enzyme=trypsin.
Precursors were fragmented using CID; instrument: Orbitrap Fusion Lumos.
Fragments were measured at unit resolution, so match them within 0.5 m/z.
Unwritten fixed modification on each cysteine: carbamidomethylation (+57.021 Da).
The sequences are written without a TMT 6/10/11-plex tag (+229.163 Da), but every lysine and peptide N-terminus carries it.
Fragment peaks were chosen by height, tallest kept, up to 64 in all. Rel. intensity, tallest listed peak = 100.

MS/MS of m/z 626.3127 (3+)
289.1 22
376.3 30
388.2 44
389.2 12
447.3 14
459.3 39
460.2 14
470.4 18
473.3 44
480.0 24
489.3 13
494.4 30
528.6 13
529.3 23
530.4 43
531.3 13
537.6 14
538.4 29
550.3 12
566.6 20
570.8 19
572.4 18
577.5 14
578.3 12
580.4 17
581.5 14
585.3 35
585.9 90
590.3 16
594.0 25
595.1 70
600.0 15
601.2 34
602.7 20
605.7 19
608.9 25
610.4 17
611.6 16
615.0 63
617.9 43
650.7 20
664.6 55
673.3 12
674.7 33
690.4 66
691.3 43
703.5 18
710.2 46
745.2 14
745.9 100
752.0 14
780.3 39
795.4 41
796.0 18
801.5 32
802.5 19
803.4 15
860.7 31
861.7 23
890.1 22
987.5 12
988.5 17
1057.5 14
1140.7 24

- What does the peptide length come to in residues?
  Peptide length = 14 residues.

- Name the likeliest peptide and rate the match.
  1) TYSGYWSLCAAVNR (99%)

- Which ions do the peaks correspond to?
  289.1 = y2+ | 388.2 = y3+ | 389.2 = y3+ iso1 | 459.3 = y4+ | 460.2 = y4+ iso1 | 494.4 = b2+ or b6++ | 530.4 = y5+ | 531.3 = y5+ iso1 | 610.4 = a4+ | 673.3 = y6-NH3+ | 674.7 = b9++ | 690.4 = y6+ | 710.2 = b10++ | 801.5 = b5+ | 802.5 = b5+ iso1 | 987.5 = b6+

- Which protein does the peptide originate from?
  Queuosine 5'-phosphate N-glycosylase/hydrolase (QNG1, Q5T6V5), residues 95 to 108.

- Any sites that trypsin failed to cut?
  Zero.

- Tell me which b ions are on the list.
  b5, b6, b9 and b10.